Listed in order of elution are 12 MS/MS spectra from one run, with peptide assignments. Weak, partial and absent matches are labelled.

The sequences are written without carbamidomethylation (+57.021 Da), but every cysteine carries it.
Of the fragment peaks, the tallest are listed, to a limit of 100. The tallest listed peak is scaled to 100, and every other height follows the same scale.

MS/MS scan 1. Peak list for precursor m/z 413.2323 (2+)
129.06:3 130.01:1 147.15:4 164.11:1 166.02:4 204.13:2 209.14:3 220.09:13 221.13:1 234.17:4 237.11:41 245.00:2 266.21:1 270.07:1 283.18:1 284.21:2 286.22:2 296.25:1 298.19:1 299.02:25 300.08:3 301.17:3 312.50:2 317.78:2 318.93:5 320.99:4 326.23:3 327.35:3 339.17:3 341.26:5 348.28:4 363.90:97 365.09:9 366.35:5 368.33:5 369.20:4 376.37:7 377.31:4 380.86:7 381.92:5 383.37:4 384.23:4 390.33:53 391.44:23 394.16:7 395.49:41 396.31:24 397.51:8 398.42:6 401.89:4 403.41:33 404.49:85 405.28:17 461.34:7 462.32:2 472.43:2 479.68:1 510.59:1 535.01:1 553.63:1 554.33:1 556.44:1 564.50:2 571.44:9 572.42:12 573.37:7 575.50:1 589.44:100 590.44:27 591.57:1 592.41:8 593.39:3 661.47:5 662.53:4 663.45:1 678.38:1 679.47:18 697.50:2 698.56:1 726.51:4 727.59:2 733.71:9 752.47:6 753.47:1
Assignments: y1 = 147.15, a2 = 209.14, y2 = 234.17, b2 = 237.11, b3-NH3 = 348.28, y6^2 = 363.90, precursor-H2O^2 = 404.49, y5-H2O = 571.44, y5-NH3 = 572.42, y5 = 589.44, y5 M+1 = 590.44, b5 = 592.41, b5 M+1 = 593.39, b6-H2O = 661.47, b6 = 679.47, y6 = 726.51, y6 M+1 = 727.59
Best hit: VHQNLSK
Posterior probability: 85%
Competing matches: nothing close
Elemental formula: C35H60N12O11 | Share of listed intensity explained: 50% | Order not fixed by the main ion series: Q3-L5

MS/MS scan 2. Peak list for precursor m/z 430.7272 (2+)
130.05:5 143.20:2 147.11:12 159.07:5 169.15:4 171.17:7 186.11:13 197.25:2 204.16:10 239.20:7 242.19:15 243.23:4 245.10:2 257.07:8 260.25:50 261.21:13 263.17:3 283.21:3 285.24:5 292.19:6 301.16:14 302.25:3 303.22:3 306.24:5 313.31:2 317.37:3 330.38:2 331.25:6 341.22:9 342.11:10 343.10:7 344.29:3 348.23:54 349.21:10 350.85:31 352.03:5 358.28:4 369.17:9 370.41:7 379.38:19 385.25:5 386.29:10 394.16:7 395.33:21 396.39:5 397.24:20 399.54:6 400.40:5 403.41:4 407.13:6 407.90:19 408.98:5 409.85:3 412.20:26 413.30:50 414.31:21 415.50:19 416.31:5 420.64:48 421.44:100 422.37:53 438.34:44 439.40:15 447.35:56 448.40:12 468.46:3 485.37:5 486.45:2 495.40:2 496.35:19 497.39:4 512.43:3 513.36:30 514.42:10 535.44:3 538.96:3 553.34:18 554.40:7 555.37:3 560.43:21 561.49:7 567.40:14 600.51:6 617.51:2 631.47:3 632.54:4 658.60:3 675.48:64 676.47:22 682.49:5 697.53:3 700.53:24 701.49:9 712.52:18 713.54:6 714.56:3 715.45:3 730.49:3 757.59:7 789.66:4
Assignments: y1 = 147.11, b2-NH3 = 169.15, b2 = 186.11, y2 = 261.21, b3-H2O = 283.21, b3 = 301.16, y3-NH3 = 331.25, y3 = 348.23, a4 or y7-H2O^2 = 386.29, y7^2 = 395.33, b4-NH3 = 397.24, precursor-H2O^2 = 421.44, y4 = 447.35, y4 M+1 = 448.40, b5-H2O = 495.40, b5-NH3 = 496.35, b5-NH3 M+1 = 497.39, b5 = 513.36, b5 M+1 = 514.42, y5 = 560.43, y5 M+1 = 561.49, y6 = 675.48, y6 M+1 = 676.47
Best hit: ANDLVSNK
Posterior probability: 98%
Competing matches: nothing close
Elemental formula: C35H61N11O14 | Share of listed intensity explained: 40% | Order not fixed by the main ion series: none

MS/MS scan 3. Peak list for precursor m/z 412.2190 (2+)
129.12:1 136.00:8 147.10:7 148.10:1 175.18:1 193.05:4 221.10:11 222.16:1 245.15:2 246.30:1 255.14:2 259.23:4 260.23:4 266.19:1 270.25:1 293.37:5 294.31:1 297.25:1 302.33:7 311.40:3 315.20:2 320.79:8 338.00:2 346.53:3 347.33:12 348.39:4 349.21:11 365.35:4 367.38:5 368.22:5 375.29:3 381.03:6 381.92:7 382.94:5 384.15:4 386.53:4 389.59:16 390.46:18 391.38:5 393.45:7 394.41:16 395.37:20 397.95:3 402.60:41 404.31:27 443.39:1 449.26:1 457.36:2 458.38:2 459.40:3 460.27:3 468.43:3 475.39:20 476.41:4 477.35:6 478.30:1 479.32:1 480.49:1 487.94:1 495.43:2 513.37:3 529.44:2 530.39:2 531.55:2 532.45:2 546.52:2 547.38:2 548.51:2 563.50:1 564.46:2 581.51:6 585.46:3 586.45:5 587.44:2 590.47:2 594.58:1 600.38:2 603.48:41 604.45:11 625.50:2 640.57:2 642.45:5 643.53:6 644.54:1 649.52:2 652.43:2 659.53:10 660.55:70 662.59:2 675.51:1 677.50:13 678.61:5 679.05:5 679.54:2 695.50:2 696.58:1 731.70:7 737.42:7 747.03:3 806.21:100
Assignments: y1 = 147.10, b2 = 221.10, y2 = 260.23, y3 = 347.33, b3 = 349.21, y4-NH3 = 458.38, b4-NH3 = 460.27, y4 = 475.39, y4 M+1 = 476.41, b4 = 477.35, b4 M+1 = 478.30, b5 = 564.46, y5-H2O = 585.46, y5-NH3 = 586.45, y5-NH3 M+1 = 587.44, y5 = 603.48, y5 M+1 = 604.45, y6-H2O = 642.45, b6-H2O = 659.53, y6 = 660.55, b6 = 677.50, b6 M+1 = 678.61
Best hit: YGQQSIK
Posterior probability: 90%
Competing matches: nothing close
Elemental formula: C36H58N10O12 | Share of listed intensity explained: 35% | Order not fixed by the main ion series: none

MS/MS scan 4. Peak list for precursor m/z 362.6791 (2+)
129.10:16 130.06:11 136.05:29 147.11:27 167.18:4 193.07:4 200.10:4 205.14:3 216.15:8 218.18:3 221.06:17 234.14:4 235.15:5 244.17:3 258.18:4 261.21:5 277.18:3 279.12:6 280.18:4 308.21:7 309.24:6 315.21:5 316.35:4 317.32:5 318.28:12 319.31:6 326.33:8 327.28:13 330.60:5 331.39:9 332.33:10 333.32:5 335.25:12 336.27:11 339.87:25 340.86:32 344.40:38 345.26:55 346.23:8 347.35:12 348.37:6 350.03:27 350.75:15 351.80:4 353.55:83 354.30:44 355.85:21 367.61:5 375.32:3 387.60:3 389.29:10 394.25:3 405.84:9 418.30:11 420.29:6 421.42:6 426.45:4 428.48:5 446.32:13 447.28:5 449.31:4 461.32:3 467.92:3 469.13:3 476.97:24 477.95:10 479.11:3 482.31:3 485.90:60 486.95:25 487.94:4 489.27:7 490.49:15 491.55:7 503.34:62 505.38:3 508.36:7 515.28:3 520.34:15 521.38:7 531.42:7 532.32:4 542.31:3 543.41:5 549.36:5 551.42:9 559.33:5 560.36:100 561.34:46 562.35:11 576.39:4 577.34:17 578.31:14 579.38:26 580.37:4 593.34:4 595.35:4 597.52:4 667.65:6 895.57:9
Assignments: none
Best hit: unknown

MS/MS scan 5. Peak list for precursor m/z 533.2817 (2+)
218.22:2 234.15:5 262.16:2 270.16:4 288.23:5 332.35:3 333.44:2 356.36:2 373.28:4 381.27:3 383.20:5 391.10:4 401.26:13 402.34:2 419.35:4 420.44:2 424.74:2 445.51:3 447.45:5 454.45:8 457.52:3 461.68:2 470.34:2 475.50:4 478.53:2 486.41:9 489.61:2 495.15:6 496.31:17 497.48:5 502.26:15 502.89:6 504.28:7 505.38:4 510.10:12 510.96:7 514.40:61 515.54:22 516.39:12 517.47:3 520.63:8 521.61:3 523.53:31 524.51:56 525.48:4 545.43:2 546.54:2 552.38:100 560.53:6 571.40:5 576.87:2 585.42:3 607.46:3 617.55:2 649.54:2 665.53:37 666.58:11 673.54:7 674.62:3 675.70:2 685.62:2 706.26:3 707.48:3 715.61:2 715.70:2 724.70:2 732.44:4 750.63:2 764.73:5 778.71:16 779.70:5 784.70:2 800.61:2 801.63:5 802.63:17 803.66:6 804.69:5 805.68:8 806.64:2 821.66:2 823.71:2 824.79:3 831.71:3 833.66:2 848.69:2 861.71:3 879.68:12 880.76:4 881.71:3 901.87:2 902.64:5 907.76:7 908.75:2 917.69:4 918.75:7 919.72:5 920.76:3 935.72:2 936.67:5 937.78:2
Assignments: y2 = 218.22, b3-H2O = 270.16, b3 = 288.23, a4 = 373.28, y3 = 381.27, b4 = 401.26, b4 M+1 = 402.34, a5 = 486.41, b5-H2O = 496.31, b5-H2O M+1 = 497.48, b5 = 514.40, b5 M+1 = 515.54, precursor-H2O^2 = 524.51, y5 = 552.38, b6 = 571.40, y6 = 665.53, y6 M+1 = 666.58, b7 = 685.62, y7 = 778.71, y7 M+1 = 779.70
Best hit: GTEILGNYAK
Posterior probability: 99%
Competing matches: nothing close
Elemental formula: C47H76N12O16 | Share of listed intensity explained: 51% | Order not fixed by the main ion series: G1-E3, A9-K10

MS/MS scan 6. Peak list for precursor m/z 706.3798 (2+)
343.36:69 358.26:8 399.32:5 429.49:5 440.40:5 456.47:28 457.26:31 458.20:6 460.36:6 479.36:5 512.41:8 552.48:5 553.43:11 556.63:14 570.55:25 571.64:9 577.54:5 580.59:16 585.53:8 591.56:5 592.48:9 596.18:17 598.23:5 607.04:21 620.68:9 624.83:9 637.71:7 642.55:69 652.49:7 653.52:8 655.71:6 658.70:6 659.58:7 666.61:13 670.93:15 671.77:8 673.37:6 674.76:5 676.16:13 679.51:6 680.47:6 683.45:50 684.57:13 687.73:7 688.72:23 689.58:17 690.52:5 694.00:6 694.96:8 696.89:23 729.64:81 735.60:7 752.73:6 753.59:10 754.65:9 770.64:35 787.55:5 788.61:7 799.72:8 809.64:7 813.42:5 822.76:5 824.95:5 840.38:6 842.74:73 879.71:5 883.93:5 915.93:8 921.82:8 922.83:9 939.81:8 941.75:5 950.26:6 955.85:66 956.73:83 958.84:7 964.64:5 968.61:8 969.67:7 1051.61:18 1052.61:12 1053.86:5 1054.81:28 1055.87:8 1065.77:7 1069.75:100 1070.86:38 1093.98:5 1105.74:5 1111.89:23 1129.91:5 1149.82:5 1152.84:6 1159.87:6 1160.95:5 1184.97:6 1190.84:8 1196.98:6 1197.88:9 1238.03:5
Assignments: b4 = 456.47, b5-H2O = 552.48, b5-NH3 = 553.43, b5 = 570.55, y12^2 = 642.55, y6-H2O = 666.61, y8 = 842.74, y9 = 956.73, y10-NH3 = 1054.81, y10-NH3 M+1 = 1055.87, b10 = 1065.77, b11 = 1152.84
Best hit: QVLDNSALHSSIK
Posterior probability: 25%
Competing matches: nothing close

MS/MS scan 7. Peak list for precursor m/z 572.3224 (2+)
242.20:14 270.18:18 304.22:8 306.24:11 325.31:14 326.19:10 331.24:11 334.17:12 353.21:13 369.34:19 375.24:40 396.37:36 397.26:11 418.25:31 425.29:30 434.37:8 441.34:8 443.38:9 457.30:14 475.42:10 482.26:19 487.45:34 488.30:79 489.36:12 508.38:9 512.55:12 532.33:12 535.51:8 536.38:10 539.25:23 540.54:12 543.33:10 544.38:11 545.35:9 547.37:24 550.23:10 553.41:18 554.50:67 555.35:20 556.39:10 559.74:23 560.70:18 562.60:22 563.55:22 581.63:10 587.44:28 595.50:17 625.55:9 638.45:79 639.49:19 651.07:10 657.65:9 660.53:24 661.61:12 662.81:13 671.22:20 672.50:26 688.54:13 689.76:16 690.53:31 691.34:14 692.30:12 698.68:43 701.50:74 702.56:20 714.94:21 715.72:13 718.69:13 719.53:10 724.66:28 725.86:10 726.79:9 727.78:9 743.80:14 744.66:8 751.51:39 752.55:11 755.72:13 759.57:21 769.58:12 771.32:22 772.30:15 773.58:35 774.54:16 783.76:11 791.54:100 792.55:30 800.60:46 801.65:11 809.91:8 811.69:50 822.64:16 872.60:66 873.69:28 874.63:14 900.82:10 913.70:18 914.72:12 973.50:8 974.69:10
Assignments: none
Best hit: unknown

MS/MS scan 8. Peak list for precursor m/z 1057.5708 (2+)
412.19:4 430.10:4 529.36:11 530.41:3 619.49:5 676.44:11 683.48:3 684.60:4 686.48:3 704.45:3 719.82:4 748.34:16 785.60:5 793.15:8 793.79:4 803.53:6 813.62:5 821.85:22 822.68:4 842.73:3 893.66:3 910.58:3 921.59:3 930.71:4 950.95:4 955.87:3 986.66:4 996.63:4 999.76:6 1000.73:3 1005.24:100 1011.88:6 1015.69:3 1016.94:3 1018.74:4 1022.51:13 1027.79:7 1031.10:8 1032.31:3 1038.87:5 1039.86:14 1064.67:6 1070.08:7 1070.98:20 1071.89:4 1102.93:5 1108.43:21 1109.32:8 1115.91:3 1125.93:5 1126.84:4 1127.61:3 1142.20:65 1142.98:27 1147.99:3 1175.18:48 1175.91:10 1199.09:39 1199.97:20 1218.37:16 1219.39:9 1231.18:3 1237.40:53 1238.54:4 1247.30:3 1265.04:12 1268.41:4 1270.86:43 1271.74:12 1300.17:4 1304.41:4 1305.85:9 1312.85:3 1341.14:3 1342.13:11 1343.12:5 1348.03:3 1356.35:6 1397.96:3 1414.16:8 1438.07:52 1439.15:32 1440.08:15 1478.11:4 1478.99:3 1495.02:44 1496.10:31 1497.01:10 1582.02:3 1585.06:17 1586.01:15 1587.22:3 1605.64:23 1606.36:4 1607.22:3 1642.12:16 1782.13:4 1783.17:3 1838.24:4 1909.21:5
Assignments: none
Best hit: not identified

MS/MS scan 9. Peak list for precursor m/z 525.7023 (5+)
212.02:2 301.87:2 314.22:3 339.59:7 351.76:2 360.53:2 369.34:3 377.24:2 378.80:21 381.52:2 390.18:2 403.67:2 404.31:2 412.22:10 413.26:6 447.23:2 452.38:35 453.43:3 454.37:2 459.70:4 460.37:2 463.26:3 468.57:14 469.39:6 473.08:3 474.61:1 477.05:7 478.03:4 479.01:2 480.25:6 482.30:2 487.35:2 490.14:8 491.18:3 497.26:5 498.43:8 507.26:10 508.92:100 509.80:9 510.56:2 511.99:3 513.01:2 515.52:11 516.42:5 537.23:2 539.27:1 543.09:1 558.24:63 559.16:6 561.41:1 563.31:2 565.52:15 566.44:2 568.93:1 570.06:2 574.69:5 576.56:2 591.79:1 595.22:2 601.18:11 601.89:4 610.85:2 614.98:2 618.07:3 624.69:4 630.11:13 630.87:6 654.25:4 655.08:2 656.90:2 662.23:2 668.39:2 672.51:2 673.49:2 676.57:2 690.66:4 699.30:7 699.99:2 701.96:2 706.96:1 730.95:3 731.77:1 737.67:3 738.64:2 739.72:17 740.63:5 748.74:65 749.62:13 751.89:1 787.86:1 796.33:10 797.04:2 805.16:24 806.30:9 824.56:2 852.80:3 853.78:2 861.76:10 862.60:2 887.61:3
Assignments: none
Best hit: unidentified

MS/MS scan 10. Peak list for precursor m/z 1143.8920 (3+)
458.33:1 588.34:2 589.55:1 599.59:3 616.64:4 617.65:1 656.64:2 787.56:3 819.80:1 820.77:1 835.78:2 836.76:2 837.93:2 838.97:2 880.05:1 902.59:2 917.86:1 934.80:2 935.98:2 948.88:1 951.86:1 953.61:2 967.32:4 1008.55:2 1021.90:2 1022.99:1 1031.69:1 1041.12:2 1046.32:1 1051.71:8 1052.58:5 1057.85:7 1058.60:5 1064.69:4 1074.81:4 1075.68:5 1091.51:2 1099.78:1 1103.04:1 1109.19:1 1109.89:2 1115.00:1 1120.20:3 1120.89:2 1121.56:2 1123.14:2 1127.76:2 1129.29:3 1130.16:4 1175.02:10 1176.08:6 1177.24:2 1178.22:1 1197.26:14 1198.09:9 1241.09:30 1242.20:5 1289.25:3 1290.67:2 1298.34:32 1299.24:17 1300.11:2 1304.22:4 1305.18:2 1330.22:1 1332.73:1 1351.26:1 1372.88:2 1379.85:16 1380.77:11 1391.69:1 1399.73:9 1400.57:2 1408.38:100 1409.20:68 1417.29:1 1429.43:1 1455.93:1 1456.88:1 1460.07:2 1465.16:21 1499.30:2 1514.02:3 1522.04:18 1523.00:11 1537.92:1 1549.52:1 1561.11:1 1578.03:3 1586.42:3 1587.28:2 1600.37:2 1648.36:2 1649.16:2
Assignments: none
Best hit: no reliable match

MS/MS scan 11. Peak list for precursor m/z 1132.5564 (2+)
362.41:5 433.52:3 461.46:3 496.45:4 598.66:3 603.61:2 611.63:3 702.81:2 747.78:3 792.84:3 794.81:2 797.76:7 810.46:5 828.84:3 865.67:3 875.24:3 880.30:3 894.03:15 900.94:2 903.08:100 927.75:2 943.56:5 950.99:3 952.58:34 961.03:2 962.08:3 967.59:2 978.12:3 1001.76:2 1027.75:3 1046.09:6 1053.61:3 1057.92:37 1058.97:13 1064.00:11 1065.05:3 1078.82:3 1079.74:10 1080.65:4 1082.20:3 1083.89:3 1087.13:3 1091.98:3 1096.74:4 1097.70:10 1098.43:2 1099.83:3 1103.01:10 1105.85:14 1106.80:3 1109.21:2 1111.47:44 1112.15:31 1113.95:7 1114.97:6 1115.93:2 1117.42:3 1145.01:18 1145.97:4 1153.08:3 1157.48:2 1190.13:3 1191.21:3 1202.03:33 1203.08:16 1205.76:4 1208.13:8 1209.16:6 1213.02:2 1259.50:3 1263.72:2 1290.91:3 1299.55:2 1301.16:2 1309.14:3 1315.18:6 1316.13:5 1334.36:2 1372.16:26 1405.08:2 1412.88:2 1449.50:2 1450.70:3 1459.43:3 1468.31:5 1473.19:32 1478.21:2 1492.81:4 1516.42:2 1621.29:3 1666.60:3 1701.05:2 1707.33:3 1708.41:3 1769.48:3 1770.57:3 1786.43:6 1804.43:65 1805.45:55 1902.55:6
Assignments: y5 = 611.63, b7 = 792.84, y6 = 797.76, b9 = 950.99, y8 = 1057.92, y8 M+1 = 1058.97, b10 = 1064.00, b10 M+1 = 1065.05, b11-H2O = 1103.01, y10 = 1202.03, y10 M+1 = 1203.08, b12 = 1208.13, b12 M+1 = 1209.16
Best hit: VYVVPSFTGLGSPYWDSFSR
Posterior probability: 35%
Competing matches: nothing close

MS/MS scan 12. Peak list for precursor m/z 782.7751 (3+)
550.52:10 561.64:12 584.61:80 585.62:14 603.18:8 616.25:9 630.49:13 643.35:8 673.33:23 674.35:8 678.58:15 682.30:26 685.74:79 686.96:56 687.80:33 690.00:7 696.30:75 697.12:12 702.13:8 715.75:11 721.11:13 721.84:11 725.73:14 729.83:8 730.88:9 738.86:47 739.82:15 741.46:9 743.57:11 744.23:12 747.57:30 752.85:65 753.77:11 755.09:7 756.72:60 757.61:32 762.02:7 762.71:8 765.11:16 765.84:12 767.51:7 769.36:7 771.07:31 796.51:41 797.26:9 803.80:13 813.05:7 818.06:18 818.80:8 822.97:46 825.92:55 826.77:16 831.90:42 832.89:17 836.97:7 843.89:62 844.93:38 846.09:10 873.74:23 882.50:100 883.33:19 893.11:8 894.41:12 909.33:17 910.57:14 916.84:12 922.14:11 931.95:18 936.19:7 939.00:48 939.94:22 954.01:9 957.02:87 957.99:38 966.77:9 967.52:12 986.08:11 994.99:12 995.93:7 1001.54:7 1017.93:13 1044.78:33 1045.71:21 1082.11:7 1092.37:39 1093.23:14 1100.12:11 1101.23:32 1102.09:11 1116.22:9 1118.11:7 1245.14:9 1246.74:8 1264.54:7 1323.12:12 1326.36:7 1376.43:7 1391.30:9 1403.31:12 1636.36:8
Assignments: y6 = 584.61, y6 M+1 = 585.62, b11^2 = 603.18, y7 = 685.74, b13^2 = 696.30, b14^2 = 752.85, y8 = 756.72, y8 M+1 = 757.61, y15^2 = 765.11, b8 = 818.80, b16^2 = 831.90, y9 = 843.89, y9 M+1 = 844.93, b9 = 931.95, y10 = 957.02, y10 M+1 = 957.99, b20^2 = 994.99
Best hit: KFSGIGDIIICSVISATPGAVIK
Posterior probability: 90%
Competing matches: nothing close
Elemental formula: C106H180N26O31S | Share of listed intensity explained: 35% | Order not fixed by the main ion series: K1-I8, I10-C11, S12-V13, P18-A20, V21-K23

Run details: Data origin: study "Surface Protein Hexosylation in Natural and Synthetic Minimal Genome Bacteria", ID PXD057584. The study covers Mycoplasmoides genitalium G37 and Mycoplasma mycoides subsp. capri str. GM12. Sample conditions: strain: JCVI-Syn3A; material: membrane-enriched cell fraction; genotype: synthetic minimal genome; medium: SP4 medium with 3 mg/mL maltose; time: stationary phase; extract: trypsin/Lys-C digest, C18 cleanup. Proteolysis: trypsin. Instrument | LTQ Orbitrap Velos Pro. Fragment m/z values are accurate only to about 0.5.